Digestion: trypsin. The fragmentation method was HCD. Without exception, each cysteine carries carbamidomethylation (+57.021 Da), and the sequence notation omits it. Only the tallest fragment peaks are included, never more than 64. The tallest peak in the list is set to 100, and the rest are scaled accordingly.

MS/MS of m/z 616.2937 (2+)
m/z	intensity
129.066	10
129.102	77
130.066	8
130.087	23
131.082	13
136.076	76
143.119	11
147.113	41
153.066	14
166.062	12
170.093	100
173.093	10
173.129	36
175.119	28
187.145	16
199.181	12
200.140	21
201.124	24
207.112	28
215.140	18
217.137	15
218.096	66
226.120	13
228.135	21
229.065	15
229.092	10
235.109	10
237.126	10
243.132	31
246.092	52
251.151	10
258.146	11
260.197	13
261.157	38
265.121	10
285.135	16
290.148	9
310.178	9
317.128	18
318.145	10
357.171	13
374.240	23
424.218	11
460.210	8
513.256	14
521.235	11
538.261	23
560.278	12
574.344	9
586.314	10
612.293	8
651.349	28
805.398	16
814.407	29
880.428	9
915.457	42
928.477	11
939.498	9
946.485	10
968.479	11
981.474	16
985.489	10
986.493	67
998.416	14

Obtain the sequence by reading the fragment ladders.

At charge 2+, a precursor m/z of 616.2937 gives a neutral mass of 1230.573 Da.

y fragments, read from the C-terminus, starting with one water and one proton (19.018):
y1 147.113: +128.095 = K
y2 310.178: +163.065 = Y
y3 424.218: +114.040 = N
y4 538.261: +114.043 = N
y5 651.349: +113.088 = L/I
y6 814.407: +163.058 = Y
y7 915.457: +101.050 = T
y8 986.493: +71.036 = A
Whole peptide (MH+) minus the last y ion: 245.09 = tentatively M + N, order unknown

The b ions, taken from the N-terminus, build up from a proton (1.007):
b2 246.092: +245.085 = tentatively M + N, order unknown
b3 317.128: +71.036 = A

The steps fix [gap 245.085]ATYLNNYK, where a mass stands for residues that they leave open. Read L as L or I.

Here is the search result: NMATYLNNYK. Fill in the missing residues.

245.085 = NM (calculated 245.083)
Calculated mass 1230.570 Da; observed 1230.573 Da.

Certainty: confident
Ion assignments:
y1-H2O 129.10
y1-NH3 130.09
imm. Y 136.08
y1 147.11
a2 218.10
b2-NH3 229.07
b2 246.09
y2 310.18
b3 317.13
y3 424.22
y4-NH3 521.24
y4 538.26
y5 651.35
y6 814.41
y7 915.46
y8-H2O 968.48
y8 986.49